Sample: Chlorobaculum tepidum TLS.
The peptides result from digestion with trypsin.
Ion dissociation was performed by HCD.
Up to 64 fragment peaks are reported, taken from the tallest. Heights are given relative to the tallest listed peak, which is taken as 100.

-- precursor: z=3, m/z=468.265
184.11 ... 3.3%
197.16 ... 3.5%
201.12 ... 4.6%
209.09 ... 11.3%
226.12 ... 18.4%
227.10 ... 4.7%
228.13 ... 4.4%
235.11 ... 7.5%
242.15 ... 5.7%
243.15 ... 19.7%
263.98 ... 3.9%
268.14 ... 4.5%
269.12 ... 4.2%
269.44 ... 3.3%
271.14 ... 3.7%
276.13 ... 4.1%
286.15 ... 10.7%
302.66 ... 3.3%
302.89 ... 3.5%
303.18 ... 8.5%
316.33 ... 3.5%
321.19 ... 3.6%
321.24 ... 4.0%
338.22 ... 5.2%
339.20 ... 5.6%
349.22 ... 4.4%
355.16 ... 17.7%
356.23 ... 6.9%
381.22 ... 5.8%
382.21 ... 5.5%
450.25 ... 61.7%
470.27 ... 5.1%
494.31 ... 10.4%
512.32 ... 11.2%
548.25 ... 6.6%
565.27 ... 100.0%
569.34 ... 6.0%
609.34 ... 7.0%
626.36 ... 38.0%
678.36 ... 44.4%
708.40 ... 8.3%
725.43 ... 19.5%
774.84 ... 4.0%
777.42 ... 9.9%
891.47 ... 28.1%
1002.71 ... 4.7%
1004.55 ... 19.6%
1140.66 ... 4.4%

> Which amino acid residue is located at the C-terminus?
Arginine, symbol R.

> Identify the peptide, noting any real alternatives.
GVNKLNVLDFQR
P(correct): 99%
Next best: n/a

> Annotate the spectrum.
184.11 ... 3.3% [unassigned]
197.16 ... 3.5% [unassigned]
201.12 ... 4.6% [unassigned]
209.09 ... 11.3% [unassigned]
226.12 ... 18.4% [unassigned]
227.10 ... 4.7% [unassigned]
228.13 ... 4.4% [internal LN]
235.11 ... 7.5% [unassigned]
242.15 ... 5.7% [unassigned]
243.15 ... 19.7% [a3]
263.98 ... 3.9% [unassigned]
268.14 ... 4.5% [unassigned]
269.12 ... 4.2% [unassigned]
269.44 ... 3.3% [unassigned]
271.14 ... 3.7% [b3]
276.13 ... 4.1% [internal FQ]
286.15 ... 10.7% [y2-NH3]
302.66 ... 3.3% [unassigned]
302.89 ... 3.5% [unassigned]
303.18 ... 8.5% [y2]
316.33 ... 3.5% [unassigned]
321.19 ... 3.6% [unassigned]
321.24 ... 4.0% [unassigned]
338.22 ... 5.2% [unassigned]
339.20 ... 5.6% [unassigned]
349.22 ... 4.4% [unassigned]
355.16 ... 17.7% [unassigned]
356.23 ... 6.9% [internal NKL]
381.22 ... 5.8% [b4-H2O]
382.21 ... 5.5% [b4-NH3]
450.25 ... 61.7% [y3]
470.27 ... 5.1% [internal NKLN]
494.31 ... 10.4% [b5-H2O]
512.32 ... 11.2% [b5]
548.25 ... 6.6% [y4-NH3]
565.27 ... 100.0% [y4]
569.34 ... 6.0% [unassigned]
609.34 ... 7.0% [b6-NH3]
626.36 ... 38.0% [b6]
678.36 ... 44.4% [y5]
708.40 ... 8.3% [b7-NH3]
725.43 ... 19.5% [b7]
774.84 ... 4.0% [unassigned]
777.42 ... 9.9% [y6]
891.47 ... 28.1% [y7]
1002.71 ... 4.7% [unassigned]
1004.55 ... 19.6% [y8]
1140.66 ... 4.4% [unassigned]

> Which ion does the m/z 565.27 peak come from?
The peak at m/z 565.27 is the ion y4, which here means the last 4 residues (DFQR), charge 1+.

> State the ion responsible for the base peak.
The peak at m/z 565.27 is the ion y4, which here means the last 4 residues (DFQR), charge 1+.

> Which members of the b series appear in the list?
b3, b5, b6 and b7.

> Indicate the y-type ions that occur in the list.
y2, y3, y4, y5, y6, y7 and y8.